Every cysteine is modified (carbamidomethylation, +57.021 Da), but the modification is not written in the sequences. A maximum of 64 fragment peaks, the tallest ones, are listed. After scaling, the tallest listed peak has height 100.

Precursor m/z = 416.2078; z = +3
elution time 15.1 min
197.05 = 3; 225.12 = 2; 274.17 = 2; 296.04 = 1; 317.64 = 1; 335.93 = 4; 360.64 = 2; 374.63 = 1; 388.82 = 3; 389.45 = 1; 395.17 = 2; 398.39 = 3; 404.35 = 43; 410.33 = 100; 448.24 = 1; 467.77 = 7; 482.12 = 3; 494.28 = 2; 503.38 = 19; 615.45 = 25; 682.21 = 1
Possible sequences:
* QIADHSLM(+15.99)TSK, probability 99%
Mods: oxidation on M8
Elemental formula: C51H87N15O19S
Calculated mass: 1245.6023 Da
Precursor mass error: -0.6 ppm
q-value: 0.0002
Measured neutral mass: 1245.602 Da
Order taken from the database: Q1-I2, D4-L7, M8-K11
Fragment assignments: 335.93 = y9 3+ | 467.77 = y8 2+ | 482.12 = y4 | 494.28 = y9-H2O 2+ | 503.38 = y9 2+

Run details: Recorded for this sample: run type: standard; material: synthetic tryptic peptide pool. Mass spectrometer: Orbitrap Fusion ETD. Fragmentation method: CID. Low-resolution MS/MS; allow 0.5 m/z on fragment masses. Source: synthetic peptides.